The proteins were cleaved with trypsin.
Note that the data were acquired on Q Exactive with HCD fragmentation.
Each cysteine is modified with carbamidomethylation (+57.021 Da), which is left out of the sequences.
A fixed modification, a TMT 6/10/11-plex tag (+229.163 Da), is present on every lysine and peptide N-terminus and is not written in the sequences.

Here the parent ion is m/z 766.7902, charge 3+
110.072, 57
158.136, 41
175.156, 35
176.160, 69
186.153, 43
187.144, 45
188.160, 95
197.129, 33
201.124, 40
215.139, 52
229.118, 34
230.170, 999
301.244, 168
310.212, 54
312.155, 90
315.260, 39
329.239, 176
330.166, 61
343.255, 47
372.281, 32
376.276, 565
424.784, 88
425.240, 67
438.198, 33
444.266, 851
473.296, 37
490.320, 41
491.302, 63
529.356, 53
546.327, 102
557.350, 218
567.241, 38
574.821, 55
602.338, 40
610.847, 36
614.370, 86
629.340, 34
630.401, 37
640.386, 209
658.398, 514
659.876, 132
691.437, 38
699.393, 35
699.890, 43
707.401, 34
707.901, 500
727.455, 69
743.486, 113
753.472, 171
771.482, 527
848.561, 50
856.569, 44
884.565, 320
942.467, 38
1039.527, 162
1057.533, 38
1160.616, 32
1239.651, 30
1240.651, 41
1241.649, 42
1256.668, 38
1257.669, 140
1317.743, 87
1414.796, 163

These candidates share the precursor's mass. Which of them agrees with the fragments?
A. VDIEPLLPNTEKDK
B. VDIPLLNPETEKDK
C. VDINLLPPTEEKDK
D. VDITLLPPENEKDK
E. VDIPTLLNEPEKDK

Best fit: D
Matches among the b and y ions: 7 for A, 7 for B, 7 for C, 15 for D and 8 for E.

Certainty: 0.99
Assigned peaks: {"187.144": "internal-IT-28", "197.129": "internal-IT-18", "201.124": "internal-DI-28", "215.139": "internal-IT", "229.118": "internal-DI", "230.170": "intact tag", "301.244": "a1", "312.155": "internal-DIT-18", "329.239": "b1", "330.166": "internal-DIT", "376.276": "y1", "424.784": "y3^2+", "438.198": "internal-PPEN", "444.266": "b2", "473.296": "y2-18", "491.302": "y2", "529.356": "a3", "546.327": "y5^2+", "557.350": "b3", "567.241": "internal-PPENE", "602.338": "y6-17^2+", "610.847": "y6^2+", "630.401": "a4", "640.386": "b4-18", "658.398": "b4", "699.393": "y8-17^2+", "699.890": "y8-17^2+ isotope", "707.901": "y8^2+", "743.486": "a5", "753.472": "b5-18", "771.482": "b5", "848.561": "y3", "856.569": "a6", "884.565": "b6", "942.467": "internal-PENEKD", "1317.743": "y7", "1414.796": "y8"}